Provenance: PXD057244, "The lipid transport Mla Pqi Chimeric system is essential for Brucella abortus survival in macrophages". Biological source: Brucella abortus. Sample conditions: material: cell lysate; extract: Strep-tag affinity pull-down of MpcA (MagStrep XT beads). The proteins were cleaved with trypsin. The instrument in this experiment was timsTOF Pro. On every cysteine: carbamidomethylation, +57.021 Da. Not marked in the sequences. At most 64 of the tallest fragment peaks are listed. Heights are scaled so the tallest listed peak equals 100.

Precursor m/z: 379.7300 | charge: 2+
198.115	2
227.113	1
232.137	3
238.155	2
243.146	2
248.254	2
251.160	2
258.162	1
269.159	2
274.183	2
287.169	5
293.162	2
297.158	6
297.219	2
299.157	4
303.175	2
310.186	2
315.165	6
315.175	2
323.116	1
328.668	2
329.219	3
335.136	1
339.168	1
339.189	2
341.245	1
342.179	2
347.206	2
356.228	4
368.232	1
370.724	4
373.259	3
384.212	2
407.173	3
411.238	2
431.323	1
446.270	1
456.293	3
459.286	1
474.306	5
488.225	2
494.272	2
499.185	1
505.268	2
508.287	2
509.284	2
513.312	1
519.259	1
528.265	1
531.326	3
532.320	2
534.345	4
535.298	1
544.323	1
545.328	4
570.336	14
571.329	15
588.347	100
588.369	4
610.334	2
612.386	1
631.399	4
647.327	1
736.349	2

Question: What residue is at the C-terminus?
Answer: Arginine (R).

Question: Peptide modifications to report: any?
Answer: No.

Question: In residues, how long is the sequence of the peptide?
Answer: 8 residues.

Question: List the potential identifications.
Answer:
1. GIGGTVVR (secure)

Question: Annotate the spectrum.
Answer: 274.183 = y(2); 315.165 = GGTV internal; 356.228 = y(3)-NH3; 370.724 = precursor-H2O 2+; 373.259 = y(3); 456.293 = y(4)-H2O; 474.306 = y(4); 513.312 = y(5)-H2O; 531.326 = y(5); 570.336 = y(6)-H2O; 571.329 = y(6)-NH3; 588.347 = y(6)

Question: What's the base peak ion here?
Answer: The identity of the m/z 588.347 peak is y(6): the last 6 residues (GGTVVR), charge 1+.